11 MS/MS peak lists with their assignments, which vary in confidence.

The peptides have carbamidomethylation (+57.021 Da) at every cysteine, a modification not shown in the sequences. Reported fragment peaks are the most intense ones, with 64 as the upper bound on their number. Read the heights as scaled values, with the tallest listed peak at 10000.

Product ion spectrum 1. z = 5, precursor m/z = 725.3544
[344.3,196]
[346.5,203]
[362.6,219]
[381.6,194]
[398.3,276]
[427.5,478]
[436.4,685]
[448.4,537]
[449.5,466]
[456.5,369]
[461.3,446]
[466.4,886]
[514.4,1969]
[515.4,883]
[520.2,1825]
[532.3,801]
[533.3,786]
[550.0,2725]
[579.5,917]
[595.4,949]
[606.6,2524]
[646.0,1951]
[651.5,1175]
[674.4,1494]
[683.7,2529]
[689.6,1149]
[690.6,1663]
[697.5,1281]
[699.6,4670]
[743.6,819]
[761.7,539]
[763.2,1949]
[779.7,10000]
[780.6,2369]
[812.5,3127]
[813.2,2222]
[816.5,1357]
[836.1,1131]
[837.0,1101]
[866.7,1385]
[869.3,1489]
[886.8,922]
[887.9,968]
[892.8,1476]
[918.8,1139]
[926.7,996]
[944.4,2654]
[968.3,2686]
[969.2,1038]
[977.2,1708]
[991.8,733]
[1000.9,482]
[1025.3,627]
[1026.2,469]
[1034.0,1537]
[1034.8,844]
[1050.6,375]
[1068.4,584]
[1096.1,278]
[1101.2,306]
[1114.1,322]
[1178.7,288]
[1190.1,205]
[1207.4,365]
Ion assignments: 532.3 y6 | 436.4 y9^2 +HSN[Deamidated] | 550.0 y12^2 +AGV | 606.6 y13^2 +L | 699.6 y14^2 +W | 779.7 y15^2 +C | 836.1 y16^2 +L | 886.8 y17^2 +T | 944.4 y18^2 +D | 763.2 b14^2 | 812.5 b15^2 +V | 926.7 b17^2 +LD | 977.2 b18^2 +T | 1034.0 b19^2 +L | 689.6 b19^3 | 1178.7 b11-18 | 514.4 y11^2 or y6-18
Interpretation: KTDDGQITEHAQSLVLDTLCWLAGVHSN[Deamidated]GPGSSK, 60% / anything else, 40%
Observed mass: 3621.736 Da

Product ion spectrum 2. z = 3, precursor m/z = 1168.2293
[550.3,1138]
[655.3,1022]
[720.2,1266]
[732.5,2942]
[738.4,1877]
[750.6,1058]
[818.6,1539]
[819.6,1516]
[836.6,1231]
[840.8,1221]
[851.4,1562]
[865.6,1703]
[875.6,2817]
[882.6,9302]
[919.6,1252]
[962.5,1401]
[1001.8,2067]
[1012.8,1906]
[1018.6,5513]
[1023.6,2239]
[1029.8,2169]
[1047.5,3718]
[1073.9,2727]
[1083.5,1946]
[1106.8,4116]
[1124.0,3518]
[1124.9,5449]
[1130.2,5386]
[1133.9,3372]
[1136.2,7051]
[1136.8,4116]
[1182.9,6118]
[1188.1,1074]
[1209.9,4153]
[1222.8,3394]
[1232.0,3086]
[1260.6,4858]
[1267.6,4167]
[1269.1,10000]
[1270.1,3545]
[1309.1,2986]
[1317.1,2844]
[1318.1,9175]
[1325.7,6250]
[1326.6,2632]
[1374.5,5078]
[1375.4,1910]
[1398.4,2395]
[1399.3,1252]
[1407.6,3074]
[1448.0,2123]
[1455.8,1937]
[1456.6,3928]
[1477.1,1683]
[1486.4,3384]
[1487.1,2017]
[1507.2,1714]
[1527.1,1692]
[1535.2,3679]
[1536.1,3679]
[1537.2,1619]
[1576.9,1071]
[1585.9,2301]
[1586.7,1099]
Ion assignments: 818.6 y7 | 875.6 y8 +G | 1222.8 y11 +PLH | 1001.8 y17^2 | 1232.0 y22^2 | 1267.6 y23^2 +A | 1318.1 y24^2 +T | 1374.5 y25^2 +I | 1455.8 y26^2 +Y | 1535.2 y28^2 +GT | 738.4 b7-18 | 851.4 b8-18 | 1023.6 b10-18 or y28^3
Interpretation: GEFTGTYITAVTATSNEIKES[Phospho]PLHGTQNTINK, 40% / GEFTGTYITAVTATS[Phospho]NEIKESPLHGTQNTINK, 25% / GEFTGTYITAVTAT[Phospho]SNEIKESPLHGTQNTINK, 10% / GEFTGTYITAVT[Phospho]ATSNEIKESPLHGTQNTINK, 5% / anything else, 20%
Positional isomers that this scan does not fully resolve.
Taxon: Gallus gallus | Observed mass: 3501.666 Da

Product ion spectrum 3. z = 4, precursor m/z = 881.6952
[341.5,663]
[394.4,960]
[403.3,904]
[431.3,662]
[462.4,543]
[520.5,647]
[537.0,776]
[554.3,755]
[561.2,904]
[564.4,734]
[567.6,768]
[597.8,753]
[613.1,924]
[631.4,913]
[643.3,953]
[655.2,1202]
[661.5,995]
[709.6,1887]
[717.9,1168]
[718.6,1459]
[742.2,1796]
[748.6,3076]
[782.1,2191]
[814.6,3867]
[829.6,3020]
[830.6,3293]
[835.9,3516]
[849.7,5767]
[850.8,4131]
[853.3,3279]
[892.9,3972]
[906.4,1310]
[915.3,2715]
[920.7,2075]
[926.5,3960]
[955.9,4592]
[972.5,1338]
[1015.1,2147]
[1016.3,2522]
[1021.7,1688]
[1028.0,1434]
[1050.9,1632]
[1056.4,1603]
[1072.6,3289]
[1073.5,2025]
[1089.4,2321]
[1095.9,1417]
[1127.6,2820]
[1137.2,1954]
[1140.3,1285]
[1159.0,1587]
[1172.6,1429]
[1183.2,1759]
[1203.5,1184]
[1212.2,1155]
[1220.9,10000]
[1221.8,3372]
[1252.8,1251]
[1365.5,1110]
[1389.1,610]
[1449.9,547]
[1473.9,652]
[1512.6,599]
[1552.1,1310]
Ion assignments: 661.5 y6 | 748.6 y7 +S | 849.7 y8 +T | 920.7 y9 +A | 1021.7 y10 +T | 341.5 b3 +IKV | 567.6 b5 +PE | 561.2 b10^2 | 830.6 b15^2 | 1015.1 b19^2 | 1072.6 b20^2 +N | 892.9 b26^3 | 1389.1 b27^2 +T | 926.5 b27^3 | 1473.9 b29-18^2
Interpretation: IKVPEQIKPSVSQPQPANSNN[Deamidated]GTSTATSTNNNAK, 30% / IKVPEQIKPSVSQPQPANSN[Deamidated]NGTSTATSTNNNAK, 20% / IKVPEQIKPSVSQPQPAN[Deamidated]SNNGTSTATSTNNNAK, 15% / IKVPEQIKPSVSQPQ[Deamidated]PANSNNGTSTATSTNNNAK, 10% / anything else, 25%
Positional isomers that this scan does not fully resolve.
Observed mass: 3522.752 Da

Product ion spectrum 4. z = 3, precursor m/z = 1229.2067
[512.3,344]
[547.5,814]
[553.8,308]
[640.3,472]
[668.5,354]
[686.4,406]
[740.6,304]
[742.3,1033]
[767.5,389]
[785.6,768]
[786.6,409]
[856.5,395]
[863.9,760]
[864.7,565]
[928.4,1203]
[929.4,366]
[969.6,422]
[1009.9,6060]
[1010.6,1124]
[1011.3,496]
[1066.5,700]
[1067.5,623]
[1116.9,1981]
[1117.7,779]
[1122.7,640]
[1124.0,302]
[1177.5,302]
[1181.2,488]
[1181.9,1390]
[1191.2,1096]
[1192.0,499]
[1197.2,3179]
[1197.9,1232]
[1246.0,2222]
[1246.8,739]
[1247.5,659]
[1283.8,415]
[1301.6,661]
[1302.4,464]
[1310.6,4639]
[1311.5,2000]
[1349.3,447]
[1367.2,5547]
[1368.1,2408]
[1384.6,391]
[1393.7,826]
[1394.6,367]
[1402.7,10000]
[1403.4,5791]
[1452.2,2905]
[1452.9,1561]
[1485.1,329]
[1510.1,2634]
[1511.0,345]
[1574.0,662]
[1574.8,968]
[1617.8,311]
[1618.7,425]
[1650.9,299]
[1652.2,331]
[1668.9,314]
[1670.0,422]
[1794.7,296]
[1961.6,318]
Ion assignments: 547.5 y5 | 1122.7 y10 | 742.3 y13^2 +GFR | 928.4 y16^2 +ENE | 1009.9 y17^2 +Y | 1116.9 y19^2 +TI | 1181.2 y20^2 +E | 1246.0 y21^2 +E | 1310.6 y22^2 +E | 1402.7 y24^2 +AL | 1574.0 y27^2 +EDV | 686.4 b7-98 | 856.5 b9-98 | 969.6 b10-98
Interpretation: VGESS[Phospho]EDVALEEETIYENEGFRPYAEDTLSAR, 50% / VGES[Phospho]SEDVALEEETIYENEGFRPYAEDTLSAR, 45%
Positional isomers that this scan does not fully resolve.
Taxon: Homo sapiens | Observed mass: 3684.598 Da

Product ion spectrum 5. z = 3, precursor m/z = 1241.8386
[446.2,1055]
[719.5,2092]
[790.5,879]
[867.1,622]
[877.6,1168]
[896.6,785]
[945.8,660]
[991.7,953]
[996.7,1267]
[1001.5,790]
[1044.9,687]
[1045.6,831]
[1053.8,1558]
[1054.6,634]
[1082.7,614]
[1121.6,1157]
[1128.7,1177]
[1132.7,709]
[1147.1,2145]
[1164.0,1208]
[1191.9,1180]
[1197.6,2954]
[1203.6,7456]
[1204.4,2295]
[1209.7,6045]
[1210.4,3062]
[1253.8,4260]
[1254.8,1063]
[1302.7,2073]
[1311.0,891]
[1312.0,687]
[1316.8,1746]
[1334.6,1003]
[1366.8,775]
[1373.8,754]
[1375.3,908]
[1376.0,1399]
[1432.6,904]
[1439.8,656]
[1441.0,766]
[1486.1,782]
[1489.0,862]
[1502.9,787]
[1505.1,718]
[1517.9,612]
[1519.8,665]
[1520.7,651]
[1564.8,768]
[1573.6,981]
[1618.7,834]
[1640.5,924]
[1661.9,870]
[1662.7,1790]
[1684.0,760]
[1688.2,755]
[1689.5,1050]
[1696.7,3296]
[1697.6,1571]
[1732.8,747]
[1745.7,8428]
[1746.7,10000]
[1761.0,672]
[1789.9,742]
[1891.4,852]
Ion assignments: 446.2 y5 | 719.5 y7 +SW | 790.5 y8 +A | 877.6 y9 +S | 991.7 y10 +N | 1128.7 y11 +H | 1302.7 y13 +SS | 1373.8 y14 +A | 1517.9 y16 +GS | 1789.9 y19 +GSQ | 1053.8 y22^2 +NTT | 1311.0 y27^2 | 1439.8 y29^2 +EE | 1661.9 y32^2 +WEE | 1745.7 y33^2 +S[Phospho] | 1432.6 b12 | 1618.7 b13 +W | 1132.7 b20^2 | 1761.0 b33^2 | 1197.6 y12-18 | 1696.7 y33-98^2 | 1121.6 b9-98 | 1334.6 b12-98 | 996.7 y21^2 or b17^2 | 1164.0 y33^3 or y34-98^3 | 1375.3 y28^2 or b26-98^2
Interpretation: HPS[Phospho]WEEEEDGGVWNTTGSQGSASSHNSASWGQGGK, 90%
Intensity explained: 38% | Backbone bonds with an ion: 18 of 34 | Taxon: Homo sapiens | Observed mass: 3722.494 Da

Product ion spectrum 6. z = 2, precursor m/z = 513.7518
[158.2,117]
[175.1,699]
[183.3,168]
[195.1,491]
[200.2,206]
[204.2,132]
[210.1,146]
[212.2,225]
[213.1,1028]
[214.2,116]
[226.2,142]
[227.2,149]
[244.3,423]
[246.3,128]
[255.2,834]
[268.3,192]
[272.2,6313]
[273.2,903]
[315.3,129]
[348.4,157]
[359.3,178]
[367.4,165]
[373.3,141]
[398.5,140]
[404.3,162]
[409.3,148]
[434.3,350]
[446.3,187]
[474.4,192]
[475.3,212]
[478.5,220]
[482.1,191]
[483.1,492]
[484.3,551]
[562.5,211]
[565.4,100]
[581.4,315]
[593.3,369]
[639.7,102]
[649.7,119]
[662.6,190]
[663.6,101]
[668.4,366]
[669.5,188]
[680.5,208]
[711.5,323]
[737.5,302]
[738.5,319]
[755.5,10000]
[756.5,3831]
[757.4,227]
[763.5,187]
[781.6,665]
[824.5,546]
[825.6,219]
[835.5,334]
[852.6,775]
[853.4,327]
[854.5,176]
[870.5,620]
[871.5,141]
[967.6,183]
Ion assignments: 175.1 y1 +R | 434.3 y4 +STA | 581.4 y5 +F | 668.4 y6 +S | 755.5 y7 +S | 870.5 y8 +N[Deamidated] | 272.2 b2 +RN[Deamidated] | 593.3 b5 +SSF | 680.5 b6 +S | 781.6 b7 +T | 737.5 y7-18 | 738.5 y7-17 | 255.2 b2-17 | 835.5 b8-17 | 244.3 a2 | 824.5 a8 | 669.5 y6+i | 756.5 y7+i | 871.5 y8+i
Interpretation: RN[Deamidated]SSFSTAR, 99%
Intensity explained: 72% | Backbone bonds with an ion: 8 of 8 | Taxon: Homo sapiens | Observed mass: 1025.489 Da

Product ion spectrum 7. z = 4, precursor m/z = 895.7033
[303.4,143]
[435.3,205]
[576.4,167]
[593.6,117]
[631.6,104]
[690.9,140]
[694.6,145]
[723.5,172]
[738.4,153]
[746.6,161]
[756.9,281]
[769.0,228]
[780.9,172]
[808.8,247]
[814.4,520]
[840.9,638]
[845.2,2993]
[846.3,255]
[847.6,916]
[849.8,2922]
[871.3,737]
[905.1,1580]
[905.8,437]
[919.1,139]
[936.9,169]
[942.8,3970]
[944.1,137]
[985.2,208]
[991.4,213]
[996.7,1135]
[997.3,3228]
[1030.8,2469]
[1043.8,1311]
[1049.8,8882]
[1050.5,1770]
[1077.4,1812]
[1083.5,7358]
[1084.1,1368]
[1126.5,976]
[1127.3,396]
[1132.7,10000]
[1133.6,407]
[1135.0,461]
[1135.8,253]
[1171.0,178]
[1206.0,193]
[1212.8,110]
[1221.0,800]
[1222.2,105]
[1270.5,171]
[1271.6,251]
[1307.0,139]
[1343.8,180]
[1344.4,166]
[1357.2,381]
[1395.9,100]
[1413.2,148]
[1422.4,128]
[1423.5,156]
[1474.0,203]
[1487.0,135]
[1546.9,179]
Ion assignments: 1084.1 y19^2 | 1135.0 y20^2 +T | 756.9 y20^3 | 1221.0 y22^2 +TA | 814.4 y22^3 | 996.7 y27^3 | 435.3 b4
Interpretation: GEFTGTYITAVTATSNEIKESPLHGTQN[Deamidated]TINKR, 50% / GEFTGTYITAVTATSNEIKESPLHGTQNTIN[Deamidated]KR, 25% / GEFTGTYITAVTATSNEIKESPLHGTQ[Deamidated]NTINKR, 10% / anything else, 15%
Positional isomers that this scan does not fully resolve.
Taxon: Gallus gallus | Observed mass: 3578.784 Da

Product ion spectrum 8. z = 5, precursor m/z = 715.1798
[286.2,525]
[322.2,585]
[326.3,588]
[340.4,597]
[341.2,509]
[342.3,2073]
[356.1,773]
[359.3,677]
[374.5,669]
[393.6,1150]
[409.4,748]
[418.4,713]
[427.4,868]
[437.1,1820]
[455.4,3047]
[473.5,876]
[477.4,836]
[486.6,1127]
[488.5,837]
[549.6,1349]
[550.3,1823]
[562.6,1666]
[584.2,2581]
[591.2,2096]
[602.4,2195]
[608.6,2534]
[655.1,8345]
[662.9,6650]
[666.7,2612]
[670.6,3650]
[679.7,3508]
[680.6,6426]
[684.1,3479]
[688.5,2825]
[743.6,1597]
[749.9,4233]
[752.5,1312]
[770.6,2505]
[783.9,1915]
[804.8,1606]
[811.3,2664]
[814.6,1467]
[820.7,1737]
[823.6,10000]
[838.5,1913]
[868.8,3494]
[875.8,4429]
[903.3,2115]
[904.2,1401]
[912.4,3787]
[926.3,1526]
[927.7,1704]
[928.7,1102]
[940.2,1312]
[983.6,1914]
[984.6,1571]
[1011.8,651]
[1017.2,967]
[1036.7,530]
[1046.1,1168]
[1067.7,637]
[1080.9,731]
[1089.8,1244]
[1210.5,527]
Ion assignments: 374.5 y3 +AKR | 488.5 y4 +N | 602.4 y5 +N | 655.1 y13^2 | 770.6 y16^2 +GSS | 875.8 y18^2 +PI | 940.2 y29^3 | 1067.7 b10 | 868.8 b17^2 | 608.6 b18^3 +S | 1017.2 b20^2 +PI | 286.2 y2-17 | 356.1 y3-18 | 409.4 b4-17 | 1036.7 b21-18^2 | 584.2 y18^3 or y5-18 | 912.4 b18^2 or y9-18
Interpretation: TKVPEVTKPSLSQPTAASPIGSSPSPPVN[Deamidated]GGNNAKR, 35% / TKVPEVTKPSLSQPTAASPIGSSPSPPVNGGN[Deamidated]NAKR, 10% / TKVPEVTKPSLSQPTAASPIGSSPSPPVNGGNN[Deamidated]AKR, 5% / anything else, 50%
Positional isomers that this scan does not fully resolve.
Observed mass: 3570.863 Da

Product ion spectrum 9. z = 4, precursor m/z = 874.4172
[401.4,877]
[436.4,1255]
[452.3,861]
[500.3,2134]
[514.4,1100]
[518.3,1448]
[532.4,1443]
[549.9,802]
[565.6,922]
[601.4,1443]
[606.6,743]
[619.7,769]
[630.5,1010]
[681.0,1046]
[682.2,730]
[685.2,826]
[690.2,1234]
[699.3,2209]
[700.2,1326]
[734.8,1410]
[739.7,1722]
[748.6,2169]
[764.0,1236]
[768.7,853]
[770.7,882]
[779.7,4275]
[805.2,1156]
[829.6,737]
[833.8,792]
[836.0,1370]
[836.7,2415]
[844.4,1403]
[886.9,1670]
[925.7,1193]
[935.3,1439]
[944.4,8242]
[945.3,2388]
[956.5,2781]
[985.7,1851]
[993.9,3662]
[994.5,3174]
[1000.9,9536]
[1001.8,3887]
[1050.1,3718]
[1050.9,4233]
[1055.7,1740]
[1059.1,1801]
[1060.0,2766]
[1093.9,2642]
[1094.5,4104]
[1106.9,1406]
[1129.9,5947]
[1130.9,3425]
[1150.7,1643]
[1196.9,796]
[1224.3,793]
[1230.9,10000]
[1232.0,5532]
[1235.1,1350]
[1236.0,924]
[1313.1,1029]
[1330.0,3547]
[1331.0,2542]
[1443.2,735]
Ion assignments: 532.4 y6 | 436.4 y9^2 +HSN[Deamidated] | 549.9 y12^2 +AGV | 606.6 y13^2 +L | 779.7 y15^2 +CW | 836.0 y16^2 +L | 944.4 y18^2 +DT | 1000.9 y19^2 +L | 1106.9 y21^2 +LV | 833.8 y24^3 +AQS | 993.9 y28^3 | 1093.9 y31^3 +DGQ | 748.6 b14^2 | 805.2 b15^2 +L | 1235.1 b22^2 | 1313.1 b24^2 +GV | 1059.1 b30^3 | 699.3 y14^2 or b13^2
Interpretation: TDDGQITEHAQSLVLDTLCWLAGVHSN[Deamidated]GPGSSK, 90%
Intensity explained: 32% | Backbone bonds with an ion: 14 of 32 | Taxon: Homo sapiens | Observed mass: 3493.640 Da

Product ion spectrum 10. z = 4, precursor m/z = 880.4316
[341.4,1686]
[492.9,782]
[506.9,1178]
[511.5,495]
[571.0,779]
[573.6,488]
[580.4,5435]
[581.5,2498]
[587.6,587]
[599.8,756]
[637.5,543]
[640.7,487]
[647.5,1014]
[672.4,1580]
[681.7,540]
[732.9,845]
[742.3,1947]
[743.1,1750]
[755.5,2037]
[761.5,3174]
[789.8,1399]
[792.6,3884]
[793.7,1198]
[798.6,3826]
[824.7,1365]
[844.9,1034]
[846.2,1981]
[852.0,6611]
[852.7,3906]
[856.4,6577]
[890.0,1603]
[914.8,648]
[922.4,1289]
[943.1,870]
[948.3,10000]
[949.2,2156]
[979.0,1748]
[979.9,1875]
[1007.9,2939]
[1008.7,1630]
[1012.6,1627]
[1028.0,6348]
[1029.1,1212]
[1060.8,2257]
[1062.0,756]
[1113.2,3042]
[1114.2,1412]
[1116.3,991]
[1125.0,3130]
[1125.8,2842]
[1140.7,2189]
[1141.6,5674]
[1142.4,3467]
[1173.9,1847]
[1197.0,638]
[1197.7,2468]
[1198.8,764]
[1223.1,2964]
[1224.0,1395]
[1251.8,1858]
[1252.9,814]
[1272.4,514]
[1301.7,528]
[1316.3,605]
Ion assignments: 341.4 y3 +PPK | 580.4 y6 +PAA | 792.6 y8 +PD | 587.6 y12^2 | 1301.7 y13 +Q | 1007.9 y19^2 | 672.4 y19^3 | 742.3 y21^3 +PI | 1141.6 y22^2 +G | 761.5 y22^3 | 1028.0 b19^2 | 1012.6 b10-98 | 506.9 b10-98^2 | 571.0 b11-98^2 | 1197.7 b12-98 | 1060.8 b20-98^2 | 732.9 b15-98^2 or y14^2 | 789.8 b16-98^2 or y15^2 | 922.4 b18-98^2 or y17^2 | 979.0 y18^2 or b19-98^2 | 1125.0 b32^3 or b21-98^2 | 1173.9 b21^2 or y12 | 856.4 prec-98^4 | 581.5 y6+i | 793.7 y8+i | 1198.8 b12-98+i
Interpretation: GS[Phospho]IDREDGSLQGPIGNQHIYQPVGKPDPAAPPK, 55% / GSIDREDGS[Phospho]LQGPIGNQHIYQPVGKPDPAAPPK, 30%
Positional isomers that this scan does not fully resolve.
Taxon: Homo sapiens | Observed mass: 3517.697 Da

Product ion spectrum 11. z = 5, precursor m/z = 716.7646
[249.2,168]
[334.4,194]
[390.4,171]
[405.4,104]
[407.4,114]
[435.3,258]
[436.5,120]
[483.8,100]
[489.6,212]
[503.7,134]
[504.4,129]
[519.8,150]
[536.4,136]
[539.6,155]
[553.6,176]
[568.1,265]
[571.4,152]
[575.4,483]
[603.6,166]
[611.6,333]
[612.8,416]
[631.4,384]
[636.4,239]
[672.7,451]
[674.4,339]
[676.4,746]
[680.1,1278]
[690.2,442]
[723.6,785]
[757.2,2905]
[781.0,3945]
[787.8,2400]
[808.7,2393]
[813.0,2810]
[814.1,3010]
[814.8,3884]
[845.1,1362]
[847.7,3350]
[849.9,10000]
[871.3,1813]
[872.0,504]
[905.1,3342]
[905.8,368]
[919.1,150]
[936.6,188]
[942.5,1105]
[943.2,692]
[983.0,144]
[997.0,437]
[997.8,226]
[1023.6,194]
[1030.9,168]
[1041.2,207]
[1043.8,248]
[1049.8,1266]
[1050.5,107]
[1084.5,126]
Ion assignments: 631.4 y5 | 757.2 y20^3 | 814.1 y22^3 +TA | 871.3 y24^3 +AV | 942.5 y26^3 or a9
Interpretation: GEFTGTYITAVTATSNEIKESPLHGTQN[Deamidated]TINKR, 40% / GEFTGTYITAVTATSNEIKESPLHGTQ[Deamidated]NTINKR, 20% / GEFTGTYITAVTATSN[Deamidated]EIKESPLHGTQNTINKR, 15% / GEFTGTYITAVTATSNEIKESPLHGTQNTIN[Deamidated]KR, 10%
Positional isomers that this scan does not fully resolve.
Taxon: Gallus gallus | Observed mass: 3578.787 Da

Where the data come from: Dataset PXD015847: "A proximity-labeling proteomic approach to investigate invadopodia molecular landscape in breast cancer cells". The sample was prepared from Homo sapiens. BioID proximity biotinylation was used to map the in-cell neighbours of the invadopodia protein Tks5 in MDA-MB-231 breast cancer cells seeded on gelatin. Biotinylated proteins captured from cells expressing full-length Tks5-BirA*, PX-domain-deleted Tks5-BirA* (short form, not localized to invadopodia) or BirA* alone were compared by label-free quantification, with biological duplicates each injected three times. Cleaved with trypsin. The instrument in this experiment was LTQ Orbitrap Velos. Fragment m/z values are accurate only to about 0.5.